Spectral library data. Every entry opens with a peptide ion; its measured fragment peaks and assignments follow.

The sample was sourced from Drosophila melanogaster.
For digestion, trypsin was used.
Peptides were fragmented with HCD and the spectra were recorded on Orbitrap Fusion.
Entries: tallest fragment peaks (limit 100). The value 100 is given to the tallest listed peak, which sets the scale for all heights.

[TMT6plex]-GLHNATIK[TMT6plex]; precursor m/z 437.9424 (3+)
136.076 <6%>; 141.066 <2%>; 158.092 <7%> internal NA-CO; 166.061 <2%>; 170.060 <4%>;
170.121 <2%>; 173.149 <2%>; 175.087 <2%>; 175.119 <13%>; 176.160 <3%>;
186.087 <2%> internal NA; 186.153 <2%>; 187.144 <4%>; 188.159 <2%>; 225.098 <2%>;
226.155 <2%>; 229.129 <2%>; 229.167 <2%>; 230.137 <2%>; 230.170 <50%> whole tag;
247.176 <2%>; 247.196 <2%>; 248.180 <14%>; 252.109 <3%> internal HN; 255.173 <38%>;
257.171 <9%>; 259.196 <3%> a1; 269.124 <3%>; 269.171 <46%> b3²⁺; 272.135 <4%>;
277.684 <4%>; 287.191 <28%> b1; 301.243 <9%>; 303.681 <3%>; 304.218 <2%>;
312.194 <5%>; 316.161 <3%>; 317.187 <2%> b4-H2O²⁺; 326.192 <46%> b4²⁺; 329.238 <4%>;
330.233 <2%>; 331.254 <3%>; 339.200 <12%>; 339.233 <6%>; 343.710 <11%>;
347.713 <2%>; 351.731 <6%>; 354.140 <2%>; 358.172 <5%>; 358.228 <8%>;
359.166 <3%>; 359.249 <2%> y1-NH3; 361.710 <8%> b5²⁺; 367.229 <14%>; 372.280 <42%> a2;
376.275 <87%> y1; 379.172 <2%>; 380.241 <2%>; 380.718 <2%>; 382.135 <3%>;
386.259 <13%>; 389.723 <7%>; 391.193 <2%>; 394.716 <7%>; 399.210 <3%>;
400.275 <100%> b2; 403.229 <5%> b6-H2O²⁺; 408.239 <7%>; 413.193 <4%>; 416.744 <2%>;
417.245 <23%>; 429.302 <2%>; 430.219 <15%>; 452.318 <2%>; 457.297 <6%>;
473.235 <2%>; 480.313 <11%>; 489.359 <43%> y2; 490.261 <2%>; 498.278 <2%>;
501.791 <2%>; 509.339 <15%> a3; 513.334 <5%>; 537.334 <39%> b3; 546.381 <2%>;
554.361 <2%>; 572.396 <2%> y3-H2O; 588.334 <3%>; 590.407 <32%> y3; 620.360 <2%>;
643.433 <3%> y4-H2O; 651.377 <5%> b4; 661.444 <13%> y4; 671.429 <3%>; 675.357 <3%>;
676.357 <3%>; 678.366 <4%>; 701.252 <4%>; 758.459 <2%> y5-NH3; 775.487 <4%> y5
Conf.: 99%

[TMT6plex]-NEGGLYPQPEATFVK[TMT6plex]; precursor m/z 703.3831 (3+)
120.081 <5%> imm F; 136.076 <26%> imm Y; 173.092 <1%> internal AT; 175.119 <4%>; 176.160 <3%>;
188.160 <2%>; 198.124 <9%> internal PQ-CO; 199.108 <16%> internal PE-CO; 209.092 <1%> internal PE-H2O; 221.129 <3%> internal TF-CO;
226.119 <36%> internal PQ; 227.103 <25%> internal PE; 230.170 <31%> whole tag; 233.128 <1%> internal YP-CO; 247.197 <1%>;
248.181 <6%>; 249.123 <1%> internal TF; 261.123 <1%> internal YP; 266.114 <1%>; 278.150 <1%>;
284.124 <2%>; 298.140 <16%> internal PEA; 301.244 <1%>; 302.150 <2%>; 316.218 <1%> a1;
329.239 <2%>; 338.135 <2%>; 344.213 <8%> b1; 355.161 <1%> internal QPE; 358.229 <3%>;
372.244 <2%>; 376.276 <51%> y1; 381.177 <10%>; 389.182 <2%> internal YPQ; 399.187 <4%> internal PEAT;
424.253 <1%>; 435.188 <2%>; 442.323 <1%>; 445.261 <4%> a2; 447.313 <2%>;
452.214 <3%> internal PQPE; 457.298 <2%>; 473.256 <11%> b2; 475.344 <45%> y2; 485.329 <5%>;
500.251 <1%>; 501.795 <2%> y7-H2O²⁺; 510.800 <2%> y7²⁺; 518.261 <2%>; 528.245 <3%>;
530.278 <7%> b3; 546.256 <2%> internal PEATF; 559.304 <4%> a4; 587.299 <53%> b4; 606.372 <1%>;
622.413 <30%> y3; 655.360 <1%>; 672.388 <46%> a5; 682.372 <1%> b5-H2O; 686.393 <3%>;
687.408 <1%>; 688.410 <2%>; 699.380 <1%>; 700.383 <100%> b5; 705.450 <1%> y4-H2O;
710.440 <4%>; 722.384 <5%>; 723.461 <26%> y4; 776.487 <2%> y5-H2O; 787.441 <1%>;
794.498 <24%> y5; 819.460 <3%>; 835.452 <26%> a6; 837.411 <1%>; 845.437 <1%> b6-H2O;
862.442 <1%>; 863.447 <78%> b6; 905.530 <3%> y6-H2O; 923.541 <7%> y6; 948.564 <1%>;
949.565 <1%>; 960.499 <1%> b7; 977.526 <4%>; 991.531 <3%>; 1002.583 <3%> y7-H2O;
1020.594 <35%> y7; 1048.633 <1%>; 1060.563 <5%> a8; 1061.567 <5%> a8 iso1; 1079.537 <3%>;
1088.558 <13%> b8; 1131.626 <3%> y8-NH3; 1132.629 <3%> y8-NH3 iso1; 1246.708 <1%>; 1247.725 <1%>;
1248.729 <2%>; 1249.643 <3%>; 1250.642 <4%>; 1250.735 <2%>; 1252.649 <1%>
Conf.: 99%

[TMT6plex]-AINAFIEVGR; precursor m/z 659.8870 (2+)
120.081 <25%> imm F; 136.076 <3%>; 157.108 <3%> y1-H2O; 158.092 <16%> y1-NH3; 172.108 <4%>;
173.149 <3%>; 175.119 <43%> y1; 175.156 <2%>; 176.159 <5%>; 186.153 <5%>;
188.159 <8%>; 197.128 <4%>; 198.087 <2%>; 201.123 <3%> internal EV-CO; 215.113 <18%> y2-NH3;
215.139 <3%> internal IE-CO; 228.134 <3%> internal IN; 229.118 <2%> internal EV; 229.166 <2%>; 230.170 <88%> whole tag;
232.140 <13%> y2; 233.165 <3%> internal FI-CO; 240.097 <4%>; 242.149 <6%>; 243.133 <14%> internal IE;
248.180 <6%>; 261.159 <3%> internal FI; 273.212 <33%> a1; 299.171 <6%> internal INA; 300.189 <6%>;
301.207 <64%> b1; 314.181 <11%> y3-NH3; 315.259 <4%>; 331.208 <57%> y3; 333.155 <7%> internal NAF;
343.253 <8%>; 358.228 <3%>; 370.208 <2%>; 373.723 <6%>; 376.275 <15%>;
386.296 <13%> a2; 390.202 <4%> internal FIE; 400.275 <3%>; 414.291 <28%> b2; 430.265 <4%>;
431.317 <2%>; 443.225 <3%> y4-NH3; 446.239 <6%> internal INAF; 447.312 <2%>; 459.275 <2%>;
460.250 <10%> y4; 461.238 <2%> internal AFIE; 475.343 <3%>; 500.338 <4%> a3; 505.318 <4%>;
514.318 <10%>; 528.333 <34%> b3; 571.375 <11%> a4; 573.335 <10%> y5; 574.303 <5%>;
575.281 <4%>; 586.374 <2%>; 599.370 <72%> b4; 602.372 <3%>; 613.386 <4%>;
638.407 <4%>; 650.881 <5%> parent-H2O²⁺; 651.374 <12%> parent-NH3²⁺; 671.338 <2%>; 687.386 <7%>;
717.397 <2%>; 718.444 <15%> a5; 720.403 <14%> y6; 729.413 <3%> b5-NH3; 741.445 <5%>;
745.436 <2%>; 746.439 <99%> b5; 785.474 <3%>; 788.435 <4%>; 791.440 <18%> y7;
816.429 <23%>; 831.527 <4%> a6; 859.523 <34%> b6; 888.456 <9%> y8-NH3; 905.483 <39%> y8;
916.452 <4%>; 929.512 <4%>; 930.516 <4%>; 960.571 <6%> a7; 971.539 <3%> b7-NH3;
988.565 <49%> b7; 1018.566 <37%> y9; 1059.560 <2%>; 1087.633 <6%> b8; 1089.603 <25%>;
1143.614 <7%>; 1146.624 <6%>; 1160.640 <51%>; 1161.640 <100%>; 1163.647 <76%>
Conf.: 99%

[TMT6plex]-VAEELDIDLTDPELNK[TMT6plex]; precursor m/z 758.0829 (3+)
120.081 <8%>; 136.075 <7%>; 141.102 <3%>; 149.044 <8%>; 167.055 <11%>;
169.097 <5%>; 175.119 <4%>; 176.159 <5%>; 185.092 <5%> internal DP-CO; 188.159 <4%>;
197.128 <5%> internal LT-H2O; 199.107 <15%> internal PE-CO; 201.123 <22%> internal LD-CO; 213.086 <4%> internal DP; 215.138 <3%> internal LT;
221.084 <6%>; 225.042 <10%>; 226.118 <11%>; 227.102 <22%> internal PE; 228.134 <4%> internal LN;
229.118 <18%> internal LD; 230.169 <75%> whole tag; 239.094 <13%>; 248.180 <10%>; 273.212 <3%>;
281.050 <9%>; 285.009 <4%>; 299.061 <51%>; 301.206 <4%>; 301.243 <8%> a1;
312.154 <7%>; 329.238 <16%> b1; 330.269 <4%>; 340.149 <5%>; 340.186 <6%> internal PEL;
341.016 <5%>; 342.128 <6%> internal DPE; 343.253 <3%>; 344.144 <5%> internal DID; 344.975 <7%>;
355.069 <15%>; 359.027 <38%>; 365.237 <4%>; 376.274 <47%> y1; 386.259 <4%>;
393.232 <7%>; 400.274 <12%> b2; 411.186 <5%>; 415.035 <15%>; 415.251 <12%> y5²⁺;
429.087 <6%>; 473.292 <6%> y2-NH3; 473.327 <55%>; 483.226 <3%>; 490.317 <47%> y2;
493.296 <3%>; 497.285 <7%>; 501.322 <4%> a3; 515.301 <4%>; 521.290 <33%>;
529.317 <24%> b3; 588.352 <4%>; 603.401 <43%> y3; 606.380 <5%>; 612.311 <3%>;
630.364 <7%> a4; 634.375 <35%>; 658.359 <59%> b4; 709.328 <4%>; 714.433 <5%> y4-H2O;
732.443 <18%> y4; 743.447 <3%> a5; 744.445 <4%>; 747.458 <22%>; 764.486 <4%>;
771.443 <22%> b5; 800.482 <5%>; 812.472 <3%> y5-NH3; 829.496 <78%> y5; 833.506 <4%>;
861.501 <40%>; 866.424 <5%>; 868.463 <4%> b6-H2O; 883.430 <5%>; 886.469 <100%> b6;
944.522 <9%> y6; 982.497 <4%>; 983.498 <5%>; 999.552 <12%> b7; 1029.587 <3%>;
1030.590 <3%>; 1045.569 <5%> y7; 1046.573 <7%> y7 iso1; 1086.611 <8%>; 1087.614 <11%>;
1114.579 <45%> b8; 1153.600 <4%>; 1228.664 <3%>; 1443.741 <5%> b11; 1444.740 <5%> b11 iso1
Conf.: 99%

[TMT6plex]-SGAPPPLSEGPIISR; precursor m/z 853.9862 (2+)
155.082 <2%> internal GP; 158.093 <2%> y1-NH3; 167.118 <2%> internal PP-CO; 173.150 <2%>; 175.120 <11%> y1;
175.157 <2%>; 176.160 <3%>; 183.150 <9%> internal PL-CO; 186.154 <2%>; 188.160 <3%>;
195.113 <3%> internal PP; 211.145 <5%> internal PL; 230.171 <30%> whole tag; 240.171 <2%>; 245.125 <4%> y2-NH3;
262.152 <5%> y2; 268.166 <4%> internal GPI; 271.661 <5%>; 274.104 <2%> internal SEG; 289.208 <9%> a1;
298.177 <1%> internal PLS; 308.198 <2%> internal PPL; 317.203 <16%> b1; 320.188 <7%>; 346.230 <6%> a2;
351.204 <1%>; 353.256 <2%>; 356.214 <2%> b2-H2O; 358.210 <3%> y3-NH3; 368.714 <5%>;
373.241 <1%>; 374.225 <44%> b2; 375.237 <2%> y3; 377.219 <1%> y7-H2O²⁺; 377.256 <3%>;
381.250 <1%> internal GPII; 395.230 <2%> internal PPLS; 399.257 <1%>; 401.272 <1%>; 405.251 <6%> internal PPPL;
416.264 <2%>; 417.267 <68%> a3; 425.256 <3%>; 427.220 <1%> internal PLSE; 427.251 <2%> b3-H2O;
444.259 <3%>; 445.262 <100%> b3; 459.767 <1%>; 468.773 <2%>; 474.273 <2%>;
484.242 <2%> internal PLSEG; 492.284 <4%> internal PPPLS; 498.326 <5%>; 514.321 <2%> a4; 524.272 <3%> internal PPLSE;
534.808 <5%> y10²⁺; 542.316 <16%> b4; 561.806 <2%>; 581.296 <2%> internal PPLSEG; 583.335 <24%> y11²⁺;
585.374 <5%> y5; 593.332 <2%>; 603.316 <2%>; 611.374 <1%> a5; 621.327 <5%> internal PPPLSE;
624.386 <1%> y6-H2O; 625.369 <3%> y6-NH3; 631.862 <8%> y12²⁺; 639.369 <1%> b5; 642.396 <38%> y6;
678.349 <3%>; 694.381 <1%>; 763.439 <2%>; 771.440 <4%> y7; 791.434 <2%>;
821.513 <2%> a7; 844.985 <4%> parent-H2O²⁺; 849.508 <5%> b7; 858.472 <8%> y8; 860.492 <2%>;
888.487 <2%>; 904.519 <2%>; 936.540 <2%> b8; 971.557 <3%> y9; 1001.572 <2%>;
1065.583 <3%> b9; 1068.610 <13%> y10; 1106.618 <1%>; 1122.605 <5%> b10; 1148.639 <3%> y11-NH3;
1165.663 <15%> y11; 1244.707 <2%> y12-H2O; 1245.694 <4%> y12-NH3; 1262.717 <29%> y12; 1333.755 <2%> y13;
1390.777 <4%> y14; 1477.811 <3%>; 1548.849 <3%>; 1549.849 <7%>; 1551.855 <7%>
Conf.: 99%

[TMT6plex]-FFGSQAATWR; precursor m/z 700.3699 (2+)
120.081 <7%> imm F; 132.081 <2%>; 136.076 <3%>; 158.093 <10%> y1-NH3; 159.092 <28%> imm W;
173.150 <3%>; 175.119 <45%> y1; 175.157 <2%>; 176.160 <5%>; 186.153 <6%>;
187.087 <2%>; 188.160 <9%>; 198.088 <4%> internal SQ-H2O; 205.097 <2%> internal FG; 216.098 <2%> internal SQ;
226.119 <2%> internal AAT-H2O; 229.109 <3%>; 229.167 <3%>; 229.186 <2%>; 230.170 <100%> whole tag;
244.129 <2%> internal AAT; 248.181 <8%>; 260.140 <9%> internal TW-CO; 262.140 <2%>; 273.119 <2%> internal GSQ;
287.135 <2%> internal SQA; 288.135 <8%> internal TW; 299.150 <5%>; 315.260 <2%>; 325.679 <2%>;
327.145 <8%>; 331.218 <2%>; 334.192 <3%>; 334.684 <2%>; 343.254 <2%>;
344.157 <3%> internal GSQA; 344.172 <17%> y2-NH3; 349.244 <26%> a1; 359.213 <3%>; 361.199 <9%> y2;
376.276 <12%>; 377.239 <34%> b1; 389.708 <8%>; 398.714 <4%>; 415.194 <2%>;
420.188 <3%> internal FGSQ; 427.209 <2%>; 434.232 <7%>; 445.220 <7%> y3-NH3; 462.246 <5%> y3;
491.225 <3%>; 496.313 <7%> a2; 516.259 <2%> y4-NH3; 524.308 <13%> b2; 533.284 <5%> y4;
581.329 <15%> b3; 604.322 <7%> y5; 620.398 <3%>; 640.367 <4%> a4; 645.301 <3%>;
650.351 <6%> b4-H2O; 664.308 <2%>; 667.811 <5%>; 668.312 <6%>; 668.362 <15%> b4;
668.396 <3%>; 670.806 <3%>; 676.807 <2%>; 678.357 <6%>; 685.389 <6%>;
685.812 <2%>; 691.365 <4%> parent-H2O²⁺; 732.380 <4%> y6; 768.426 <9%> a5; 778.410 <4%> b5-H2O;
796.421 <32%> b5; 819.413 <6%> y7; 839.463 <5%> a6; 867.458 <32%> b6; 876.434 <24%> y8;
910.500 <4%> a7; 938.495 <26%> b7; 979.476 <2%>; 995.512 <4%>; 1005.493 <2%> y9-H2O;
1006.477 <2%> y9-NH3; 1011.548 <4%> a8; 1021.533 <7%> b8-H2O; 1023.502 <36%> y9; 1039.543 <13%> b8;
1170.571 <19%>; 1177.490 <3%>; 1198.576 <4%>; 1200.587 <4%>; 1224.589 <5%>;
1225.584 <6%>; 1227.593 <6%>; 1241.608 <26%>; 1242.608 <56%>; 1244.615 <56%>
Conf.: 99%